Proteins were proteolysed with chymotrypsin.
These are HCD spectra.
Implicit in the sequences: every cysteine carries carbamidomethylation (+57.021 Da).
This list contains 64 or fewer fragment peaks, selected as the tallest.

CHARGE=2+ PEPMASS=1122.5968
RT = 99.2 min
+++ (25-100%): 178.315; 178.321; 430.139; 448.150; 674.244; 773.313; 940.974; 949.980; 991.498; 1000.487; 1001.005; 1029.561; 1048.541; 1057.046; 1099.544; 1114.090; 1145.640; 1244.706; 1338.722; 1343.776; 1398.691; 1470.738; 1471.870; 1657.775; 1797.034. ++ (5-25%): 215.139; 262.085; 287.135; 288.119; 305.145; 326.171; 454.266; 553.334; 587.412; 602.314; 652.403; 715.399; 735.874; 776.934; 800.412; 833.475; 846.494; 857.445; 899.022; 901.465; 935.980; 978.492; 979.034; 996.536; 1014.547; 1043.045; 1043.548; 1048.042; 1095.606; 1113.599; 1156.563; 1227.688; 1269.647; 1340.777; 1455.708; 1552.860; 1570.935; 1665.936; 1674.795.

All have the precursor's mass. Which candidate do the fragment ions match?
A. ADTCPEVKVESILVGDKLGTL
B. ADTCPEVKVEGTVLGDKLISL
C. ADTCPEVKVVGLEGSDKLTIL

C

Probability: 99%
Labelled peaks: int. LT = 215.139, int. TC = 262.085, b3 = 288.119, int. PEV = 326.171, b4-H2O = 430.139, b4 = 448.150, int. PEVK = 454.266, int. PEVKV = 553.334, y5 = 587.412, int. PEVKVV = 652.403, b6 = 674.244, b7 = 773.313, y8 = 846.494, y17^2 = 899.022, b18-H2O^2 = 940.974, b18^2 = 949.980, y18^2 = 979.034, b19-H2O^2 = 991.498, y19^2 = 1029.561, b20-H2O^2 = 1048.042, b20-NH3^2 = 1048.541, b20^2 = 1057.046, b10 = 1099.544, y11 = 1145.640, b11 = 1156.563, y12-NH3 = 1227.688, y12 = 1244.706, b12 = 1269.647, y13 = 1343.776, b13 = 1398.691, b14 = 1455.708, y14 = 1471.870, y15 = 1570.935, b16 = 1657.775, y17 = 1797.034